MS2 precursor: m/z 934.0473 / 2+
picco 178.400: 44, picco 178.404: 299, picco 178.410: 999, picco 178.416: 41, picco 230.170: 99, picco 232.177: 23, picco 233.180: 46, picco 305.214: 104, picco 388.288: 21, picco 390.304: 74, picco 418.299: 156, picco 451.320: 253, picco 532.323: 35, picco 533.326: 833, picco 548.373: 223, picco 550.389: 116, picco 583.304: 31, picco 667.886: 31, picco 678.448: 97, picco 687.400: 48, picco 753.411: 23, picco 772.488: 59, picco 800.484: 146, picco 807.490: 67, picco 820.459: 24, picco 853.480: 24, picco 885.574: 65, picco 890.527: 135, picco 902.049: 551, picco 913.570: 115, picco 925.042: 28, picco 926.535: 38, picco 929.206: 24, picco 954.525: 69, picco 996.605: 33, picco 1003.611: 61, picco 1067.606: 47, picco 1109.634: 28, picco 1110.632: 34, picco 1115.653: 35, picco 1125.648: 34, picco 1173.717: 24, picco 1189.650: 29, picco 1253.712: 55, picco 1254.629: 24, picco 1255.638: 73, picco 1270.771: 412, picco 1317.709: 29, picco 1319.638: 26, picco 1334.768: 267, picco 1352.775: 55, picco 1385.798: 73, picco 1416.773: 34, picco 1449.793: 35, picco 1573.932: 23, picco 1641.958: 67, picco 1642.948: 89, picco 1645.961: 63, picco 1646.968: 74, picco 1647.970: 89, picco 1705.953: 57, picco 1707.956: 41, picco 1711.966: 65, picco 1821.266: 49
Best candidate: [TMTpro]-LDPGLIM[Oxidation]EQVK[TMTpro]
Estimated confidence: 0.99
Calculated monoisotopic mass: 1866.0782 Da
Bond coverage: 9 of 10
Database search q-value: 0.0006
Order not fixed by the main ion series: P3-G4
Fragment ions:
ion	m/z
cleaved tag	305.214
a1+	390.304
b1+	418.299
y1+	451.320
b2+	533.326
y2+	550.389
y9++	667.886
y3+	678.448
b4+	687.400
a5+	772.488
b5+	800.484
y4+	807.490
a6+	885.574
y5-CH4SO+	890.527
prec-CH4SO++	902.049
b6+	913.570
prec-H2O++	925.042
y5+	954.525
b7-CH4SO+	996.605
y6-CH4SO+	1003.611
y6+	1067.606
b8-CH4SO+	1125.648
y8-CH4SO+	1173.717
b8+	1189.650
b9-CH4SO+	1253.712
y9-CH4SO+	1270.771
b9+	1317.709
y9+	1334.768
b10-CH4SO+	1352.775
y10-CH4SO+	1385.798
b10+	1416.773
y10+	1449.793

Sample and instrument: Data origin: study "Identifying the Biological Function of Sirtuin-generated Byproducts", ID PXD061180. Origin (species): Homo sapiens. The digesting enzyme was trypsin. Tandem mass spectra were obtained on Orbitrap Fusion Lumos by means of HCD fragmentation.